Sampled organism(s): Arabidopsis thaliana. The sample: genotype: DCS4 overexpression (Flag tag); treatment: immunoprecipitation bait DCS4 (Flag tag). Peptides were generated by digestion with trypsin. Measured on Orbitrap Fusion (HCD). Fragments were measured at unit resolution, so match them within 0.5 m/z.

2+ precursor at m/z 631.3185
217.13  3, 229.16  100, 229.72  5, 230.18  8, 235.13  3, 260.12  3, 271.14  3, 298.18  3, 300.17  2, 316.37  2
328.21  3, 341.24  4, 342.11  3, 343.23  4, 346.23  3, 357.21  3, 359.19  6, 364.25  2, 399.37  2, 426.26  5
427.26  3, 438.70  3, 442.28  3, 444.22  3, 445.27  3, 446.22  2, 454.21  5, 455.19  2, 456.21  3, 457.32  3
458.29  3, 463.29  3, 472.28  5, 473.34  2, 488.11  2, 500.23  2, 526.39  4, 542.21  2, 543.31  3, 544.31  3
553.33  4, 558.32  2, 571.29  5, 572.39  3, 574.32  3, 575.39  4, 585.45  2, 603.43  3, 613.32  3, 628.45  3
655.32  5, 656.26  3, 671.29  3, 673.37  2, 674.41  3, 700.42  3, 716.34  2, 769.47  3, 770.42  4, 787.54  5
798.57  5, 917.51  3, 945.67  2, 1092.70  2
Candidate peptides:
1. ENDLVESFVPL | 0.99
PTMs: none
Molecular formula: C57H88N12O20
Theoretical neutral mass: 1260.6238 Da
Error: -1.1 ppm
Intensity explained: 52%
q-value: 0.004
Source protein: Serine/threonine-protein phosphatase 2A 65 kDa regulatory subunit A alpha isoform (PP2AA1, Q38845)
Position in protein: 119-129
Species: Arabidopsis thaliana
Neutral mass: 1260.622 Da
Termini: one end was not made by the enzyme
Peak identities:
229.16 → y2
328.21 → y3
341.24 → b3-18
359.19 → b3
444.22 → a4
454.21 → b4-18
472.28 → b4
543.31 → a5
553.33 → b5-18
571.29 → b5
572.39 → b5 M+1
673.37 → y6-18
700.42 → b6
769.47 → b7-18
770.42 → b7-17
787.54 → b7
917.51 → b8-17